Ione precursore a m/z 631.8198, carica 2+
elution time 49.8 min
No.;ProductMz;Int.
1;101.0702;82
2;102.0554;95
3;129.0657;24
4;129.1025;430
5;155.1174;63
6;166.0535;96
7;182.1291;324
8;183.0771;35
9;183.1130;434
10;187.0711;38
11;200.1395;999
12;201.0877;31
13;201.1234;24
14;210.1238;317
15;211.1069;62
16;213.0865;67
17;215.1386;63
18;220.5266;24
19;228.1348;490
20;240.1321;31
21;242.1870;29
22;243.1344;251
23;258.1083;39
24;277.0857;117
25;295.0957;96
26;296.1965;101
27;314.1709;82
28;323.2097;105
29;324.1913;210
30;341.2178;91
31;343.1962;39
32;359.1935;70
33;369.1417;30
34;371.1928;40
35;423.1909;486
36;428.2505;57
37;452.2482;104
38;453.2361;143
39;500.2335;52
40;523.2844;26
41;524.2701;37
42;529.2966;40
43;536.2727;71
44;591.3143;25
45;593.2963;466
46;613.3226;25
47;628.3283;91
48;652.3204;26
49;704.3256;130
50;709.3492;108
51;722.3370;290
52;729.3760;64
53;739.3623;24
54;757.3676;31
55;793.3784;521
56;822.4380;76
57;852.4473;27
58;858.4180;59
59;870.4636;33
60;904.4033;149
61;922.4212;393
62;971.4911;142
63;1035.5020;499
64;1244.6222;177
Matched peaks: 166.0535 y1 +M[Oxidation], 295.0957 y2 +E, 423.1909 y3 +K, 536.2727 y4 +L, 593.2963 y5 +G, 722.3370 y6 +E, 793.3784 y7 +A, 922.4212 y8 +E, 1035.5020 y9 +I, 228.1348 b2 +QV, 341.2178 b3 +I, 277.0857 y2-H2O, 359.1935 y3-CH4SO, 529.2966 y5-CH4SO, 704.3256 y6-H2O, 729.3760 y7-CH4SO, 858.4180 y8-CH4SO, 904.4033 y8-H2O, 210.1238 b2-H2O, 211.1069 b2-NH3, 323.2097 b3-H2O, 324.1913 b3-NH3, 452.2482 b4-H2O, 453.2361 b4-NH3, 523.2844 b5-H2O, 524.2701 b5-NH3, 709.3492 b7-H2O, 822.4380 b8-H2O, 101.0702 a1, 200.1395 a2, 183.0771 EA-H2O internal, 187.0711 EG internal, 201.0877 EA internal, 215.1386 IE-CO internal, 242.1870 LK internal, 243.1344 IE internal, 258.1083 AEG internal, 314.1709 IEA internal, 371.1928 AEGL internal, 428.2505 EGLK internal, 102.0554 imm. E
Likeliest peptide: QVIEAEGLKEM[Oxidation] [very high, 99%]
PTMs: oxidation on M11; Formula: C53H91N13O20S; Bonds covered: 9 of 10; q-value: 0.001; Source protein: Polycomb group protein ASXL1 (ASXL1, Q8IXJ9); Residues: 36-46; Species: Homo sapiens; Order taken from the database: Q1-V2

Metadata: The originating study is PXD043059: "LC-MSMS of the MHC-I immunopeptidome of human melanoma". Sampled organism(s): Homo sapiens. Sample preparation did not include digestion with a protease. Spectrometer: orbitrap.